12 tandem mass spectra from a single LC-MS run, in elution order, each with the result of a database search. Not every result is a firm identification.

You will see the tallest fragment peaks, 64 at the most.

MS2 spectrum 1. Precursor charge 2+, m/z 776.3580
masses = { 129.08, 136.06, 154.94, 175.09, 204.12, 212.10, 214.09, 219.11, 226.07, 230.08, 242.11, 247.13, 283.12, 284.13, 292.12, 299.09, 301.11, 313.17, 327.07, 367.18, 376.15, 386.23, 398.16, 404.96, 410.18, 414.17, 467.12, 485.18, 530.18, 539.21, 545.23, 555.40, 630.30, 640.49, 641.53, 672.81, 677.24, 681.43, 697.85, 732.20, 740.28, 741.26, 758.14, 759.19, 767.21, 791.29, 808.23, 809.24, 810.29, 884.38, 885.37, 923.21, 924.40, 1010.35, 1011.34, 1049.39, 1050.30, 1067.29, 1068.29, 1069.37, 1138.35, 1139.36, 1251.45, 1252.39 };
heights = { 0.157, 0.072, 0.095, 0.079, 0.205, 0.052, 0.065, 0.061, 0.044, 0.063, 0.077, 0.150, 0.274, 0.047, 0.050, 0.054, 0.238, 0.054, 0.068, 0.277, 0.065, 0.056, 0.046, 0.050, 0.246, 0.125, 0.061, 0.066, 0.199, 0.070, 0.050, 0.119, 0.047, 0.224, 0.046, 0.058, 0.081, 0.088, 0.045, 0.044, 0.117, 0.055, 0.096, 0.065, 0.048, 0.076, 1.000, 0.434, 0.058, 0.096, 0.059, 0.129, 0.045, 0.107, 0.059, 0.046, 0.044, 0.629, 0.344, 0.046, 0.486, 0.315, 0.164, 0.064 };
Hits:
#1 ATQLAGSDPD(+57.02)YSNR - 75%
Precursor neutral mass: 1550.701 Da
Annotated peaks: 136.06 immonium Y, 154.94 b2-H2O, 175.09 y1, 283.12 b3-H2O, 301.11 b3, 376.15 y3, 386.23 a4, 414.17 b4, 467.12 b5-H2O, 485.18 b5, 539.21 y4, 681.43 y12-H2O²⁺, 767.21 prec-H2O²⁺, 791.29 y6-NH3, 808.23 y6, 809.24 y6+i, 923.21 y7, 924.40 y7+i, 1010.35 y8, 1011.34 y8+i, 1049.39 y9-H2O, 1067.29 y9, 1068.29 y9+i, 1138.35 y10, 1139.36 y10+i, 1251.45 y11, 1252.39 y11+i

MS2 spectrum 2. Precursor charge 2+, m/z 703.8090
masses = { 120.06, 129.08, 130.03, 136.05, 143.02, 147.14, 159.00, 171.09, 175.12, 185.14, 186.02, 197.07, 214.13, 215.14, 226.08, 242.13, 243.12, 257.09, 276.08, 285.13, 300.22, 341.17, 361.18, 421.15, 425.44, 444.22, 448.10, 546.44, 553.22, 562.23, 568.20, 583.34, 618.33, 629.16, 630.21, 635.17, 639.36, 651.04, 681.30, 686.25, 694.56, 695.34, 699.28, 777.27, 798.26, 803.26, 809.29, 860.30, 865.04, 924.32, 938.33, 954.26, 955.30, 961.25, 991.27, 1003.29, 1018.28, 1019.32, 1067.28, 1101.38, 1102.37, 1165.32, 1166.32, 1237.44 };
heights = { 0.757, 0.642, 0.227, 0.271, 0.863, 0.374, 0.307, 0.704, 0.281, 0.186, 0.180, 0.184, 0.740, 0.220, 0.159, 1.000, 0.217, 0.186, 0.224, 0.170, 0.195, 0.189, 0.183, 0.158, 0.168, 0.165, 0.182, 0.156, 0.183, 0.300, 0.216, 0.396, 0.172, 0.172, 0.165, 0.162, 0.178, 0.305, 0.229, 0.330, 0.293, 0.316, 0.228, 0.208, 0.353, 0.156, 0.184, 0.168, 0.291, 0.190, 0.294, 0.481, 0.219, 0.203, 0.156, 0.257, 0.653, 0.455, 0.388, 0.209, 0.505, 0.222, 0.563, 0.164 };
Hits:
#1 IGAFGYM(+15.99)E(+57.02)C(+57.02)SAK - 70%
Precursor neutral mass: 1405.603 Da
Annotated peaks: 120.06 immonium F, 129.08 y1-H2O, 136.05 immonium Y, 143.02 a2, 147.14 y1, 171.09 b2, 214.13 a3, 242.13 b3, 361.18 a4, 448.10 y4-NH3, 583.34 y9²⁺, 651.04 y5, 798.26 y6, 924.32 b8-H2O, 961.25 y7, 1018.28 y8, 1019.32 y8+i, 1102.37 b9, 1165.32 y9

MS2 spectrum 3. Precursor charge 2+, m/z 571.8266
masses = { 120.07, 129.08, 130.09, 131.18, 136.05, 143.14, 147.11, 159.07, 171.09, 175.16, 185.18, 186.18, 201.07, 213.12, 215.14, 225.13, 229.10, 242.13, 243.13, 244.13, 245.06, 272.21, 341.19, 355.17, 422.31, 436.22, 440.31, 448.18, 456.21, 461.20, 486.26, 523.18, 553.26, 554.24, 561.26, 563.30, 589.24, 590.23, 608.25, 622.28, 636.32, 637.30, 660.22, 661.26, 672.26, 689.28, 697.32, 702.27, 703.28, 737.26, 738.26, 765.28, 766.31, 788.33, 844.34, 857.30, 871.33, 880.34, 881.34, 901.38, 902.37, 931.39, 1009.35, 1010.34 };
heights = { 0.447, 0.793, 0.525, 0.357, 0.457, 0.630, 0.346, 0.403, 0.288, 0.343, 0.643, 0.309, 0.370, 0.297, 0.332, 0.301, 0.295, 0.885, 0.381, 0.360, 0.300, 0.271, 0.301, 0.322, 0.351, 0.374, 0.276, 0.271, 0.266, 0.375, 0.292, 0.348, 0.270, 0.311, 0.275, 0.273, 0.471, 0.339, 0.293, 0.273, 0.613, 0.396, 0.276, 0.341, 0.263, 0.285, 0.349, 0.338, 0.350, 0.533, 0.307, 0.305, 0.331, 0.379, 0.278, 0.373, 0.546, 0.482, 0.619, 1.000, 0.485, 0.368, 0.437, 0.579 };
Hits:
#1 IQLVQIE(+57.02)DK - 70%
Precursor neutral mass: 1141.639 Da
Annotated peaks: 129.08 y1-H2O, 147.11 y1, 242.13 b2, 272.21 y4-H2O²⁺, 355.17 b3, 448.18 y3, 561.26 y4, 672.26 y5-NH3, 689.28 y5, 788.33 y6, 881.34 b7, 901.38 y7, 902.37 y7+i

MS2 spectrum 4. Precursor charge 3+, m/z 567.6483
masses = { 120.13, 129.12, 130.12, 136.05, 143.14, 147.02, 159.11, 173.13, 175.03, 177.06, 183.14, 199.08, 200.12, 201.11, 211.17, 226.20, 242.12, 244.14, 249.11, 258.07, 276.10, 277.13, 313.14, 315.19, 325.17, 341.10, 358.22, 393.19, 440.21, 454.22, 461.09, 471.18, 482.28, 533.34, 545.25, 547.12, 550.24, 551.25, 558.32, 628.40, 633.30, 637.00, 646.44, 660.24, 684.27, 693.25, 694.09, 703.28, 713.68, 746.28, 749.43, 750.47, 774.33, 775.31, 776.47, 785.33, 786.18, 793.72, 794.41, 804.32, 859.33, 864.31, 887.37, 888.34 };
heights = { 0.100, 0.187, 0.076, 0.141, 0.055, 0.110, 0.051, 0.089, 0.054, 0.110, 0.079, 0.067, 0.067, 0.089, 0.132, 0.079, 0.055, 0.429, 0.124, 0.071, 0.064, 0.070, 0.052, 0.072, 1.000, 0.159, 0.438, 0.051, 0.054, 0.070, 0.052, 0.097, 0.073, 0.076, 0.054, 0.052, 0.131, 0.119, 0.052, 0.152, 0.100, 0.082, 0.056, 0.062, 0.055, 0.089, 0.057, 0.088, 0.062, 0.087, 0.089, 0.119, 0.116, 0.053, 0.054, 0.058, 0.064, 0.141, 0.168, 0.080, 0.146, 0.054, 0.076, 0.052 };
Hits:
#1 ISNLQQEIAGLKEEK via the M+1 peak - 99%
Modifications: none
Chemical formula: C73H126N20O26
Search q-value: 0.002
Precursor neutral mass: 1699.923 Da (M+1 peak)
Annotated peaks: 129.12 y1-H2O, 147.02 y1, 173.13 a2, 183.14 b2-H2O, 201.11 b2, 276.10 y2, 315.19 b3, 533.34 y4, 637.00 y11²⁺, 646.44 y5, 684.27 b6, 693.25 y12²⁺, 703.28 y6, 750.47 y13²⁺, 774.33 y7, 775.31 y7+i, 794.41 y14²⁺, 887.37 y8, 888.34 y8+i

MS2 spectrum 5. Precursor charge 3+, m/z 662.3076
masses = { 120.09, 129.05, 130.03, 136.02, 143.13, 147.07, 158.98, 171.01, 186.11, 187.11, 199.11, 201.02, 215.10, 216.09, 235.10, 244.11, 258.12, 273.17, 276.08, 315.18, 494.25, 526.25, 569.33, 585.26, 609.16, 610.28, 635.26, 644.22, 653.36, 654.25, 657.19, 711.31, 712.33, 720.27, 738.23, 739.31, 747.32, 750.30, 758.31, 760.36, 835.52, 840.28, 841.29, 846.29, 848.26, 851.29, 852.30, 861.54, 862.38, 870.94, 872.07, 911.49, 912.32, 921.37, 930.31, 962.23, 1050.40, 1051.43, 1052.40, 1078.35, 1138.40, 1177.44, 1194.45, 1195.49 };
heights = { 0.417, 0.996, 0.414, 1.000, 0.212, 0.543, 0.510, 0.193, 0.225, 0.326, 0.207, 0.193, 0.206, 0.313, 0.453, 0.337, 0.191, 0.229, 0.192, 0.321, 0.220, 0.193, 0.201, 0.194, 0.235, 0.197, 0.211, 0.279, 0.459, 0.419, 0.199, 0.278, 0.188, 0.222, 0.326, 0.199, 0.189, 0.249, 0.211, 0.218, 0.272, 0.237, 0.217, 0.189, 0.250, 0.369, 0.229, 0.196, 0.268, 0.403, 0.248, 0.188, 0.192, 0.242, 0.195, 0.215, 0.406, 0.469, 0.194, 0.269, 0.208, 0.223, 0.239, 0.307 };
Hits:
#1 YVDKDEPTE(+57.02)IEDAFEK - 60%
#2 (+57.02)-YVDKDEPTEIEDAFEK - 10%
Precursor neutral mass: 1983.901 Da
Annotated peaks (top candidate): 120.09 immonium F, 129.05 y1-H2O, 136.02 immonium Y, 147.07 y1, 235.10 a2, 258.12 y2-H2O, 276.08 y2, 494.25 y4, 609.16 y5, 720.27 y6-H2O, 738.23 y6, 739.31 y6+i, 750.30 b6, 846.29 b14-H2O²⁺, 851.29 y7, 852.30 y7+i, 862.38 y14²⁺, 930.31 b8-H2O, 1138.40 y9

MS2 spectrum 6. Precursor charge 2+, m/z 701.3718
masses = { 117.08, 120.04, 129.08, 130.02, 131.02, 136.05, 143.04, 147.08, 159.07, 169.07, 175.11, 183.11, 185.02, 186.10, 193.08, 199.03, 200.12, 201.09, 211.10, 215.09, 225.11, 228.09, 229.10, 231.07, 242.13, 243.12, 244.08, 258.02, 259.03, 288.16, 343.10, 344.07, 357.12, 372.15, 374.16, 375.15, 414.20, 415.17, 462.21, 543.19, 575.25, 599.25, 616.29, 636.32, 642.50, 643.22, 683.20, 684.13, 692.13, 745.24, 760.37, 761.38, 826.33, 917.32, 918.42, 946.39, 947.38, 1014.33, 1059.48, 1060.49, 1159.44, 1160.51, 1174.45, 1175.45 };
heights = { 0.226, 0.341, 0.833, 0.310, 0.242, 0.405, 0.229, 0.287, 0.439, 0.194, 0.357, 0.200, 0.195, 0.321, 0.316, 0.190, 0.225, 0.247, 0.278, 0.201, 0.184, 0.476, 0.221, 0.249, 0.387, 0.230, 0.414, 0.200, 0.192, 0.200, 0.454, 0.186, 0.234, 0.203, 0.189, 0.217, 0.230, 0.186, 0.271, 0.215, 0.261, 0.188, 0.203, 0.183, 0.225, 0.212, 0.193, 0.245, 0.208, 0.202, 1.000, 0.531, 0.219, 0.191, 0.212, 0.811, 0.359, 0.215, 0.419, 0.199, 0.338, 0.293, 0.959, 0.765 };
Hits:
#1 VQDLE(+57.02)GQLSSLR - 75%
Precursor neutral mass: 1400.729 Da
Annotated peaks: 175.11 y1, 200.12 a2, 211.10 b2-NH3, 228.09 b2, 288.16 y2, 343.10 b3, 357.12 y3-H2O, 375.15 y3, 462.21 y4, 575.25 y5, 760.37 y7, 761.38 y7+i, 946.39 y8, 947.38 y8+i, 1059.48 y9, 1060.49 y9+i, 1174.45 y10, 1175.45 y10+i

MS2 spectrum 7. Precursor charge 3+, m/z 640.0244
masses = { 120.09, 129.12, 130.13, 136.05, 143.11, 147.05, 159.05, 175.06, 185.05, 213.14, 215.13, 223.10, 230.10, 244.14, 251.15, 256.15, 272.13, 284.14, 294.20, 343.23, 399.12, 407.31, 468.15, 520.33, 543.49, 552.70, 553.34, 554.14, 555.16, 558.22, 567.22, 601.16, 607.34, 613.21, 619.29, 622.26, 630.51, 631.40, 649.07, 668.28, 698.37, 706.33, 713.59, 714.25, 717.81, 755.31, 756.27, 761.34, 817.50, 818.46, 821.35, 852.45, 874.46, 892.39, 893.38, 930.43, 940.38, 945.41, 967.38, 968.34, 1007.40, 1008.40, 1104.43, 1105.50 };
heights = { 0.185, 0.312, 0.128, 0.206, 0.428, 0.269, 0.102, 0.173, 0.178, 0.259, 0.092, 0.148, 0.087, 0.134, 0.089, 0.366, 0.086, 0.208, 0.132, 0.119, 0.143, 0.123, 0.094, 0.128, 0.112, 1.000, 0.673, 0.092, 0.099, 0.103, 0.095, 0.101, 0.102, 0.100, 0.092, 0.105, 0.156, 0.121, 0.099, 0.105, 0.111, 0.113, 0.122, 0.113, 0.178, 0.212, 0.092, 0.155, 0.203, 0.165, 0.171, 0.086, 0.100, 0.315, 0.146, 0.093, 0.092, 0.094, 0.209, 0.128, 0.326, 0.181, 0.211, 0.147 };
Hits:
#1 (+57.02)-ILLSPLKEPDPDAEPVK - 85%
Modifications: carbamidomethylation on the N-terminus
Chemical formula: C87H144N20O28
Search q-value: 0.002
Precursor neutral mass: 1917.051 Da
Annotated peaks: 129.12 y1-H2O, 143.11 a1, 147.05 y1, 256.15 a2, 272.13 y5²⁺, 284.14 b2, 343.23 y3, 553.34 a5, 613.21 y11²⁺, 717.81 y13²⁺, 755.31 y7, 756.27 y7+i, 761.34 y14²⁺, 874.46 y16²⁺, 967.38 y9, 968.34 y9+i

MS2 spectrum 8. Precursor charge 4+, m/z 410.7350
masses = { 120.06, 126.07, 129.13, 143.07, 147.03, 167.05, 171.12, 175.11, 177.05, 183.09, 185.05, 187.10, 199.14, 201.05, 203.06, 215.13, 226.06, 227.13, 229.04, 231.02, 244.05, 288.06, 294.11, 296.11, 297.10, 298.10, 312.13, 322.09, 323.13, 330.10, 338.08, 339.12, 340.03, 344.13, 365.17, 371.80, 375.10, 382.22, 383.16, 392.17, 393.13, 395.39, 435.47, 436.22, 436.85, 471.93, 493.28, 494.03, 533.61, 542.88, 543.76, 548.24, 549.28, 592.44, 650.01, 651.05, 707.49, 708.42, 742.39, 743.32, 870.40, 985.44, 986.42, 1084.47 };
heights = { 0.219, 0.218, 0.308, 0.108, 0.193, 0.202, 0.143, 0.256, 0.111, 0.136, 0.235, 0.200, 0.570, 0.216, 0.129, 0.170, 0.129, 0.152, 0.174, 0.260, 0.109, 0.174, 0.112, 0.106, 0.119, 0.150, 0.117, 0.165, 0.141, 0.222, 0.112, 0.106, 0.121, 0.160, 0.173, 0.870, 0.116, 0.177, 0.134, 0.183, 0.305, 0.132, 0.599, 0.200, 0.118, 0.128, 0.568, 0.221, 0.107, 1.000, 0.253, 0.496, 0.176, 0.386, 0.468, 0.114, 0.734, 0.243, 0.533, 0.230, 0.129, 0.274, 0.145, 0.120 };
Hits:
#1 LIDDVVDKH(+57.02)ILFR - 90%
Modifications: carbamidomethylation on H9
Chemical formula: C75H122N20O21
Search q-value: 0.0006
Precursor neutral mass: 1638.911 Da
Annotated peaks: 120.06 immonium F, 175.11 y1, 199.14 a2, 227.13 b2, 322.09 y2, 371.80 y5²⁺, 395.39 y9³⁺, 436.22 y6²⁺, 493.28 y7²⁺, 542.88 y8²⁺, 548.24 y4, 549.28 y4+i, 592.44 y9²⁺, 650.01 y10²⁺, 707.49 y11²⁺, 742.39 y5, 743.32 y5+i, 870.40 y6, 985.44 y7, 986.42 y7+i, 1084.47 y8

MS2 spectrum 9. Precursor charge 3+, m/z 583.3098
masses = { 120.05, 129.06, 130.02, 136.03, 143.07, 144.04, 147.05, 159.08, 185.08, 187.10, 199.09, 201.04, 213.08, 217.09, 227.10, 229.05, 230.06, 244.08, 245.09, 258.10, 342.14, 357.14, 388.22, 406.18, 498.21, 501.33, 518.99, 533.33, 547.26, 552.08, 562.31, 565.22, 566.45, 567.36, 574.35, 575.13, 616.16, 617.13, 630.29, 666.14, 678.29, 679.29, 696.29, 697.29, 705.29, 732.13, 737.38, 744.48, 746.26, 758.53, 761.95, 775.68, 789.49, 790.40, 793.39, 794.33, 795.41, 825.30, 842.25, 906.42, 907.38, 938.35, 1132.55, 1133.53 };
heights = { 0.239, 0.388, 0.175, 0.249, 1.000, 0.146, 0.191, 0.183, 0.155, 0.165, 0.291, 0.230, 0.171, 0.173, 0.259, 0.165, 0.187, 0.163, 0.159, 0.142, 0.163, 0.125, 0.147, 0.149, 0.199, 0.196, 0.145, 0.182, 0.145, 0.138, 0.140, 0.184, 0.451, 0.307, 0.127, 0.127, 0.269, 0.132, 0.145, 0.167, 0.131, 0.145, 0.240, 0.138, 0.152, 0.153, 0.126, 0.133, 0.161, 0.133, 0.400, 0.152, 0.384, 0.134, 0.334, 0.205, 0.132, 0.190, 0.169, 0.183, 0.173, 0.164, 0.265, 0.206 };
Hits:
#1 (+57.02)-LSENDPEIYEILKK - 65%
#2 LSE(+57.02)NDPEIYEILKK - 10%
#3 LSEND(+57.02)PEIYEILKK - 10%
Precursor neutral mass: 1746.908 Da
Annotated peaks (top candidate): 129.06 y1-H2O, 136.03 immonium Y, 143.07 a1, 147.05 y1, 230.06 a2, 258.10 b2, 388.22 y3, 501.33 y4, 566.45 y9²⁺, 616.16 b5, 617.13 b5+i, 630.29 y5, 746.26 y12²⁺, 789.49 y13²⁺, 793.39 y6, 794.33 y6+i, 842.25 b7, 906.42 y7, 1132.55 y9, 1133.53 y9+i

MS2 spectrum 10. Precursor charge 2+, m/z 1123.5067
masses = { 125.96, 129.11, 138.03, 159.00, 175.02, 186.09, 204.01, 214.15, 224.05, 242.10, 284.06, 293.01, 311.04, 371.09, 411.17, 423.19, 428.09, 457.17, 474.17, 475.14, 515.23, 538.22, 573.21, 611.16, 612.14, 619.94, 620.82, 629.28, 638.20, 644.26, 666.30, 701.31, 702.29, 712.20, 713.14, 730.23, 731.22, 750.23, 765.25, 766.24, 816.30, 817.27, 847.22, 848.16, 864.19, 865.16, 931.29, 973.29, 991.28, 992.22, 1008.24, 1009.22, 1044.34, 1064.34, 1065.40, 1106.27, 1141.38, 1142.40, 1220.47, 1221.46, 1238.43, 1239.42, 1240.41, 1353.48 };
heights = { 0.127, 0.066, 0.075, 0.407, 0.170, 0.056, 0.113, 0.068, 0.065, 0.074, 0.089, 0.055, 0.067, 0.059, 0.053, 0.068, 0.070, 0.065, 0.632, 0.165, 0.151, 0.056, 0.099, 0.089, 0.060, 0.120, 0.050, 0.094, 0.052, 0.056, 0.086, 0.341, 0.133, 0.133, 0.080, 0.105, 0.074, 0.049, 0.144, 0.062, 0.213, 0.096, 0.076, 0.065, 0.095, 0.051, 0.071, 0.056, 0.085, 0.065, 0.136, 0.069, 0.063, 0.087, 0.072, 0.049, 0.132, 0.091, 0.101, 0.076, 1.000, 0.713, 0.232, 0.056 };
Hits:
#1 (+57.02)-SPWSNTYDPPLDDGAVPSDR - 70%
Precursor neutral mass: 2244.999 Da
Annotated peaks: 159.00 immonium W, 175.02 y1, 214.15 a2, 224.05 b2-H2O, 242.10 b2, 428.09 b3, 457.17 y4-NH3, 474.17 y4, 475.14 y4+i, 515.23 b4, 573.21 y5, 611.16 b5-H2O, 619.94 y12²⁺, 629.28 b5, 644.26 y6, 701.31 y7, 702.29 y7+i, 712.20 b6-H2O, 730.23 b6, 816.30 y8, 817.27 y8+i, 931.29 y9, 991.28 b8-NH3, 992.22 b8-NH3+i, 1008.24 b8, 1009.22 b8+i, 1044.34 y10, 1141.38 y11, 1142.40 y11+i, 1220.47 y12-H2O, 1238.43 y12, 1239.42 y12+i, 1353.48 y13

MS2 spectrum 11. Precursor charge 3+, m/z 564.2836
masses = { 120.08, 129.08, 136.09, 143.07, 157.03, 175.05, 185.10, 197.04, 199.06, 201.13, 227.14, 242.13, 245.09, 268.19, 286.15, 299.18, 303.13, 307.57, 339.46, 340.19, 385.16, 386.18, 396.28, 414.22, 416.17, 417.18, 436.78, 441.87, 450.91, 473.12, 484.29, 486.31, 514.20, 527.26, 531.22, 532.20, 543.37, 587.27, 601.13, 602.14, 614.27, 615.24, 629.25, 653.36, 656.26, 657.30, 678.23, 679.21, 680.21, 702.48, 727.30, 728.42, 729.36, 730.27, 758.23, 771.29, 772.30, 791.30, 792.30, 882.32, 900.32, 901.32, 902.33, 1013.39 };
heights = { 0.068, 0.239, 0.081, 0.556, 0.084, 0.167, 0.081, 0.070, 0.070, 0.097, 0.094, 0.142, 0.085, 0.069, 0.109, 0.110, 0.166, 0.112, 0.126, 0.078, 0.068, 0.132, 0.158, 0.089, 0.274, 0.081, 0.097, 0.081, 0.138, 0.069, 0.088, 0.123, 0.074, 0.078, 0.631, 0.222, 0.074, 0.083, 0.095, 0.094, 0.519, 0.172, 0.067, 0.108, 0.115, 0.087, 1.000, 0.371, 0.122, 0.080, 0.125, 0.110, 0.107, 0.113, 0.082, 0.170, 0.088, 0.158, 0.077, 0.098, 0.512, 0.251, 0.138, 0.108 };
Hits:
#1 IKD(+57.02)LEDEIM(+15.99)DLQR - 45%
#2 (+57.02)-IKDLEDEIM(+15.99)DLQR - 15%
Precursor neutral mass: 1689.829 Da
Annotated peaks (top candidate): 157.03 y1-H2O, 175.05 y1, 242.13 b2, 303.13 y2, 386.18 a3 or b6²⁺, 396.28 y6²⁺, 414.22 b3, 416.17 y3, 417.18 y3+i, 450.91 b7²⁺, 514.20 y4-NH3, 527.26 b4, 531.22 y4, 532.20 y4+i, 629.25 b10-H2O²⁺, 656.26 b5, 678.23 y5, 679.21 y5+i, 771.29 b6, 772.30 b6+i, 791.30 y6, 792.30 y6+i, 882.32 b7-H2O, 900.32 b7, 901.32 b7+i, 1013.39 b8

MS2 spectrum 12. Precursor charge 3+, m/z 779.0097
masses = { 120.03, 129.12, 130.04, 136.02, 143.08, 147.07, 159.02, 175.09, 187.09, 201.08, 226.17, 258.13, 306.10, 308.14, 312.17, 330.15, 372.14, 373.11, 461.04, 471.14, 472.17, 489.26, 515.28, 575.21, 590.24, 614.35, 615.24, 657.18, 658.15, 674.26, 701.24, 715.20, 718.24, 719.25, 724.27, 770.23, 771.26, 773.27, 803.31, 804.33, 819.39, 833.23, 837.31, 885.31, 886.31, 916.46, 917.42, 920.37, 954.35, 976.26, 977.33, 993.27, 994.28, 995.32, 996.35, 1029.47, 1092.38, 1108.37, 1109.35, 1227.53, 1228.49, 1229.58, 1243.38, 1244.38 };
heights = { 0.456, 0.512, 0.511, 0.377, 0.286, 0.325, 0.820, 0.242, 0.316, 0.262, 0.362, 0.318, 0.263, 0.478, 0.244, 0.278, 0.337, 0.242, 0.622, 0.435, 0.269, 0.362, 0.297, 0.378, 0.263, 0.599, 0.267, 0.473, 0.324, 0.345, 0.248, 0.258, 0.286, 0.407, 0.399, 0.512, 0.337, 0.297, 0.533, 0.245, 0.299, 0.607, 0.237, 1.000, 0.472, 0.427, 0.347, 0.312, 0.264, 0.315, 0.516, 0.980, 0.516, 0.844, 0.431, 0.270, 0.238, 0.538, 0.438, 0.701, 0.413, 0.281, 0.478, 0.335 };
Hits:
#1 (+57.02)-LHYWLDWGDVC(+57.02)NEENAEK - 50%
#2 LH(+57.02)YWLDWGDVC(+57.02)NEENAEK - 25%
Precursor neutral mass: 2334.007 Da
Annotated peaks (top candidate): 136.02 immonium Y, 143.08 a1, 147.07 y1, 159.02 immonium W, 308.14 b2, 461.04 y4, 471.14 b3, 590.24 y5, 657.18 b4, 701.24 y6-H2O, 719.25 y6, 770.23 b5, 773.27 prec-H2O³⁺, 833.23 y7, 885.31 b6, 886.31 b6+i, 993.27 y8, 994.28 y8+i, 995.32 b15²⁺, 1092.38 y9, 1243.38 b9, 1244.38 b9+i

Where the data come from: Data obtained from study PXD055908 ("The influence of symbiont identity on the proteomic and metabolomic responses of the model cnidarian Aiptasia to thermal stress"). Source organism: Exaiptasia diaphana. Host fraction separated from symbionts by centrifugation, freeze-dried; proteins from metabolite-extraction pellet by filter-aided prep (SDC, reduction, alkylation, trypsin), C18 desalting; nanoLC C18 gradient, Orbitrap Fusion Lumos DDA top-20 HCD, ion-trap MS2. Sample details: material: host tissue fraction (symbionts removed). Protease: trypsin. The mass spectrometer used was Orbitrap Fusion Lumos, with HCD as the fragmentation method. The fragment scans are low resolution (about ±0.5 m/z).